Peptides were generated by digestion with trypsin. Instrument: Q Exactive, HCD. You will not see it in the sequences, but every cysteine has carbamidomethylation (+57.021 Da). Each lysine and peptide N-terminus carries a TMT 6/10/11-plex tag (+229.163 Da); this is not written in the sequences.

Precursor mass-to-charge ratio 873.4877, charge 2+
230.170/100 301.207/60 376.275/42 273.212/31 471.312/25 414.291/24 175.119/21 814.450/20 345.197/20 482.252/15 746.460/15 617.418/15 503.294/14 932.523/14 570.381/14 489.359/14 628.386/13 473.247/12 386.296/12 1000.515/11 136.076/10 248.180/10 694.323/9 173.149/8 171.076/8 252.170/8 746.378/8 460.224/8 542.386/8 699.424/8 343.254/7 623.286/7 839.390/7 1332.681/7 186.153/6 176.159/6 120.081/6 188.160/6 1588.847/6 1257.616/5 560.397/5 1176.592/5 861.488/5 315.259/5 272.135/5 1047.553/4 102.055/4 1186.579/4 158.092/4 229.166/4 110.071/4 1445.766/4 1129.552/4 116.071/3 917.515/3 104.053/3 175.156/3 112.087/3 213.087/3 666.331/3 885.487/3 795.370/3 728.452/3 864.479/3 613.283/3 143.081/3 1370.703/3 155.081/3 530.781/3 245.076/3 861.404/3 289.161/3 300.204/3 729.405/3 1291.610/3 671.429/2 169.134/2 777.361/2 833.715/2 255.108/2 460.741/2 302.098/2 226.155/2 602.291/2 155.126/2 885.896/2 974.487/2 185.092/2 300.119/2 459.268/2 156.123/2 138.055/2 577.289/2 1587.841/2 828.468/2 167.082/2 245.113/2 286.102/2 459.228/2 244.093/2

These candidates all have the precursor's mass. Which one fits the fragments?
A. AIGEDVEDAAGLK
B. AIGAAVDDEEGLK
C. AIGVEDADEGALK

AIGVEDADEGALK, candidate C.

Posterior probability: 0.99
Annotation: immonium E (102.06); whole tag (230.17); int. ED (245.08); a1 (273.21); b1 (301.21); int. DAD (302.10); y1 (376.28); a2 (386.30); b2 (414.29); b3 (471.31); y2 (489.36); y3-H2O (542.39); y3 (560.40); b4 (570.38); y4 (617.42); a5 (671.43); b5 (699.42); y5-H2O (728.45); y5 (746.46); b6 (814.45); y6 (861.49); parent-H2O²⁺ (864.48); b7 (885.49); y7 (932.52); b8 (1000.52); y8 (1047.55); b9 (1129.55); y9 (1176.59); b10 (1186.58); b11 (1257.62); y11 (1332.68); b12 (1370.70); y12 (1445.77)